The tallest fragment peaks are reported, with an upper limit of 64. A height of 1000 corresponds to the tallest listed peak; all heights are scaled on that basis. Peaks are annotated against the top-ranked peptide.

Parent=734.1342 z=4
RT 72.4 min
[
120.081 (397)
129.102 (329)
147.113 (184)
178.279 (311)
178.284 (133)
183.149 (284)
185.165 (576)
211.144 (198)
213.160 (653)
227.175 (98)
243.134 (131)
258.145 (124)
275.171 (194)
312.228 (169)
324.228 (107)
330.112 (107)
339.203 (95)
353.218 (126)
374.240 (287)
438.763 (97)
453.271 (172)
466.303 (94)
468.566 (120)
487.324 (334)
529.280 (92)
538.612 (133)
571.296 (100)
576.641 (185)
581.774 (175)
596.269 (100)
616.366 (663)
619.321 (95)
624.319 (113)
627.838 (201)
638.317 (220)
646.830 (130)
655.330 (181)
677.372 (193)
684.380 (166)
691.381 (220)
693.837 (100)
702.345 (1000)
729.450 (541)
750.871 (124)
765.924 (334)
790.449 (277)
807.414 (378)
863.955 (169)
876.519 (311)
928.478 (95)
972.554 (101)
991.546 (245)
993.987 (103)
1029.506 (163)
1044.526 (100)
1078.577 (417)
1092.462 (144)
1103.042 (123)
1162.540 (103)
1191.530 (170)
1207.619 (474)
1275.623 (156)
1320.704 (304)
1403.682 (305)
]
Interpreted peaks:
y_1 147.113
y_2 275.171
y_3 374.240
y_4 487.324
y_5 616.366
y_6 729.450
y_7 876.519
y_7++ 438.763
y_8 991.546
y_9 1078.577
y_10 1207.619
y_11 1320.704
y_13++ 765.924
b_2 213.160
b_3 312.228
b_11 1162.540
b_11++ 581.774
b_12 1275.623
b_12++ 638.317
b_13 1403.682
b_13++ 702.345
b_14++ 750.871
b_15++ 807.414
b_16++ 863.955
b_17++ 928.478
b_19++ 1029.506
b_20++ 1103.042
y_1-H2O 129.102
y_2-NH3 258.145
b_13-NH3++ 693.837
a_2 185.165
internal PL-CO 183.149
internal PL 211.144
internal LI 227.175
internal IE 243.134
internal PLI 324.228
internal LQP 339.203
internal PLIE 453.271
internal PLIESD 655.330
imm(F) 120.081
Peptide call: VLVSDKM[Oxidation]SNDGLQPLIESDFIEIVQK
Est. probability: 99%
Other contenders: -
Molecular formula: C129H213N31O44S
Mass error: -0.9 ppm
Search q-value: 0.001
Source protein: D-3-phosphoglycerate dehydrogenase (serA, P35136)
Position in protein: 4-29
Protein's organism: Bacillus subtilis
Observed mass: 2932.508 Da

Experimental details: The sample was sourced from Bacillus subtilis subsp. subtilis str. 168. Cells crosslinked in suspension with DSSO, lysed; soluble proteome fractionated by protein SEC into pools; tryptic digestion; crosslinked peptides enriched by SCX and separated by peptide SEC; Orbitrap Fusion Lumos or Q Exactive HF LC-MS/MS. For digestion, trypsin was used. The mass spectrometer used for acquisition was Orbitrap Fusion Lumos.